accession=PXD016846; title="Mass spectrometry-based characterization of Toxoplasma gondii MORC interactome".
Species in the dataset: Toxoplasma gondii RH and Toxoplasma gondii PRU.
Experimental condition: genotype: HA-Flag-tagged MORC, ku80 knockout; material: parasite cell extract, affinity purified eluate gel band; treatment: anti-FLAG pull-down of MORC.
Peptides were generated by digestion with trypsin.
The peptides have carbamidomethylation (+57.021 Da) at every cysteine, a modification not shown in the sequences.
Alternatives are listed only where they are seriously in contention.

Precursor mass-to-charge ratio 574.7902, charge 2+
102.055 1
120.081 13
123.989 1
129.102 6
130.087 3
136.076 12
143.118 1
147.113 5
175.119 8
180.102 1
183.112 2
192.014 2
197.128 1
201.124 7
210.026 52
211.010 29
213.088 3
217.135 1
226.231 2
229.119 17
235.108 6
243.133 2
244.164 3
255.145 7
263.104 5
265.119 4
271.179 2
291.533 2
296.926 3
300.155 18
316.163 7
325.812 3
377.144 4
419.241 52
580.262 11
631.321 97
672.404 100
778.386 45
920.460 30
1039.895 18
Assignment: LDAAFPDFPR - confident
Modifications: none | Formula: C54H77N13O15 | Calculated mass: 1147.5662 Da | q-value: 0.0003 | Source protein: Corepressor complex CRC230 (BN1205_106750, A0A0F7V117) | Residues: 1629-1638 | Protein's organism: Toxoplasma gondii
Peaks accounted for: 120.081 F immonium; 175.119 y1; 201.124 a2; 213.088 int(PD); 229.119 b2; 235.108 int(DF-CO); 255.145 y2-NH3; 263.104 int(DF); 300.155 b3; 316.163 y5++; 419.241 y3; 631.321 y5; 778.386 y6; 920.460 y8